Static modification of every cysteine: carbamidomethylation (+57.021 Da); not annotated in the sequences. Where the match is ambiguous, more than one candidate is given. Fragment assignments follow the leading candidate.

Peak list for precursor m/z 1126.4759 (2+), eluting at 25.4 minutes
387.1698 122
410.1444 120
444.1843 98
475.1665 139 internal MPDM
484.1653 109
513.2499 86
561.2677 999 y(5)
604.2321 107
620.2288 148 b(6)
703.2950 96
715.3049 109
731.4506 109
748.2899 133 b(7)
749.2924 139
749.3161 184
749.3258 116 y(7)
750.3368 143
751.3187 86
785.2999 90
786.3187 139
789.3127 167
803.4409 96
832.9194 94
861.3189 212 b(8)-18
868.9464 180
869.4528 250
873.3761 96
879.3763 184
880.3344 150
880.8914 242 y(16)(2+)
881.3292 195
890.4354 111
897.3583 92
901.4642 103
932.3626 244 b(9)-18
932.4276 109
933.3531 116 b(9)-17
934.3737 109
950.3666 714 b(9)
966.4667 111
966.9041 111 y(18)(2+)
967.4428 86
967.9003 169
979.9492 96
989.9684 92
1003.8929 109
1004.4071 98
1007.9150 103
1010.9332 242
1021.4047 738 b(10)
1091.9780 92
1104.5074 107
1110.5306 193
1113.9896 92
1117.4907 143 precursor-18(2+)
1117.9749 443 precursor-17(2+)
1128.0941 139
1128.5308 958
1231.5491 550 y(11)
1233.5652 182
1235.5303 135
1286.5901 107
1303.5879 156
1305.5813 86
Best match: MTSGDQQMAAPQQEGMPDMAK, 0.90
Modifications: none | Calculated mass: 2250.9378 Da | Share of listed intensity explained: 42% | Backbone bonds with an ion: 8 of 20 | Observed mass: 2250.937 Da | Order taken from the database: M1-S3, G4-D5, M8-A9, P11-E14, G15-M16, P17-K21

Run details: The specimen is from Flavobacterium sp. F52. Conditions of this sample: material: whole cells; medium: minimal A medium with glucose. Digestion of the proteins employed trypsin. Instrument: Orbitrap Fusion.